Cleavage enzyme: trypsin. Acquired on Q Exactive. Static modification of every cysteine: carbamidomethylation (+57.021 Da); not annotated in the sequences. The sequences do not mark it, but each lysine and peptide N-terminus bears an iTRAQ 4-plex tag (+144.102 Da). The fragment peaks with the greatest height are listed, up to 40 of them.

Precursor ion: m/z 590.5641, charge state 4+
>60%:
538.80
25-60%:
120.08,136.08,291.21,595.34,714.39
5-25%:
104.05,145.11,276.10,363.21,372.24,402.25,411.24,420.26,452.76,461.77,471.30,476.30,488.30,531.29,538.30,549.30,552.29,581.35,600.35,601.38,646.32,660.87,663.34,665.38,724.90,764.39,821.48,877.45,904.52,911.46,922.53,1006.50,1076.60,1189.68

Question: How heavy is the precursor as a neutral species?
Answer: The calculation (m/z − 1.00728) × 4 returns 2358.227 Da.

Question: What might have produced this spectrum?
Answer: QKFETPGIMQFTNEEK [very high]

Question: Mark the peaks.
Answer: b7++ at 538.80, b8++ at 595.34, y1 at 291.21, F immonium at 120.08, y4 at 663.34, y2 at 420.26, b5++ at 461.77, b7 at 1076.60, y5 at 764.39, y3 at 549.30, y2-H2O at 402.25, y3-H2O at 531.29, M immonium at 104.05, b5 at 922.53, b9++ at 660.87, intact tag at 145.11, b4++ at 411.24, b5-H2O at 904.52, y4-NH3 at 646.32, b4 at 821.48, y6 at 911.46, b8 at 1189.68, b10++ at 724.90, b5-H2O++ at 452.76

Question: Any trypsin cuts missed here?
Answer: Cleavage was missed after K2, for a total of 1.

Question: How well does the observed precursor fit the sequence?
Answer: Calculated m/z 590.5637 implies an error of +0.8 ppm.